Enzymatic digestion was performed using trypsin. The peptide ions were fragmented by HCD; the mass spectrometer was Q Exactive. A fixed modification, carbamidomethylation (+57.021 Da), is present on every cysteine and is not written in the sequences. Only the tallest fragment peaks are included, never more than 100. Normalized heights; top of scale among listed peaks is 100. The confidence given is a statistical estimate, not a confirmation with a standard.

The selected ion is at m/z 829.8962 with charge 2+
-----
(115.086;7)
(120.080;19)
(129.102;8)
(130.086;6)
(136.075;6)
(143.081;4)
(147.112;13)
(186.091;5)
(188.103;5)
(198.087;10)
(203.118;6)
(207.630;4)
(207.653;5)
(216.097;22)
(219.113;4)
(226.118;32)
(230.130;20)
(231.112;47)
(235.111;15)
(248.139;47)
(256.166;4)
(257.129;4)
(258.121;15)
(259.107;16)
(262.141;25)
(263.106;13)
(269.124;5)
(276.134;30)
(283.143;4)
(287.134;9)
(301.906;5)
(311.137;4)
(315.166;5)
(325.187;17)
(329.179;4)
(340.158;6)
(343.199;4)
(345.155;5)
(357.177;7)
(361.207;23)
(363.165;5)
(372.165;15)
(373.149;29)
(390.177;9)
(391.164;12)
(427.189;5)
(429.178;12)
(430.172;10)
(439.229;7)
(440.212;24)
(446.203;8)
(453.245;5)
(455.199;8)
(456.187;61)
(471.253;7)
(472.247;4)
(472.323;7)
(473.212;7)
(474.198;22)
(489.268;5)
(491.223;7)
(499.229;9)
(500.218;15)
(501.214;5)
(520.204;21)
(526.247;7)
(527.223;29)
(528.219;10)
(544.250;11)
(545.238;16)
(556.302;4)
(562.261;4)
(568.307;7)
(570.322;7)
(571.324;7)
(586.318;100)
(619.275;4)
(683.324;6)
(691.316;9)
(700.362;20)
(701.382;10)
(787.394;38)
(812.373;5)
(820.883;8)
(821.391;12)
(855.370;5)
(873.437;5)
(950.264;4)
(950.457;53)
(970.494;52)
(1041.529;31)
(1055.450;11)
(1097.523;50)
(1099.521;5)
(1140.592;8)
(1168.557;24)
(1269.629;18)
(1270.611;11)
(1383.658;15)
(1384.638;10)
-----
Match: QFNTAFYSNPQVDK
Reliability: 0.99
PTMs: none
Molecular formula: C75H107N19O24
Precursor mass error: +2.5 ppm
Bond coverage: 12 of 13
Residues whose order the peaks leave open: Q1-F2
Ions assigned: {"imm F": 120.080, "y1-H2O": 129.102, "y1-NH3": 130.086, "imm Y": 136.075, "y1": 147.112, "int(NT-CO)": 188.103, "int(NT-H2O)": 198.087, "int(NT)": 216.097, "int(AF)": 219.113, "int(PQ)": 226.118, "a2": 248.139, "b2-H2O": 258.121, "b2-NH3": 259.107, "y2": 262.141, "int(NTA-H2O)": 269.124, "b2": 276.134, "int(FY-CO)": 283.143, "int(NTA)": 287.134, "int(FY)": 311.137, "int(PQV)": 325.187, "int(NPQ)": 340.158, "y3-H2O": 343.199, "int(FNT-H2O)": 345.155, "y3": 361.207, "int(FNT)": 363.165, "b3-H2O": 372.165, "b3-NH3": 373.149, "b3": 390.177, "int(NPQV)": 439.229, "int(PQVD)": 440.212, "y4-H2O": 471.253, "b4-H2O": 473.212, "b4-NH3": 474.198, "y4": 489.268, "b4": 491.223, "b5-H2O": 544.250, "b5-NH3": 545.238, "b5": 562.261, "y5-H2O": 568.307, "y5": 586.318, "b6-H2O": 691.316, "y6": 700.362, "y7": 787.394, "parent-H2O++": 820.883, "parent-H2O++ isotope": 821.391, "b7-NH3": 855.370, "y8": 950.457, "b9-H2O": 1055.450, "y9": 1097.523, "y10": 1168.557, "y12": 1383.658}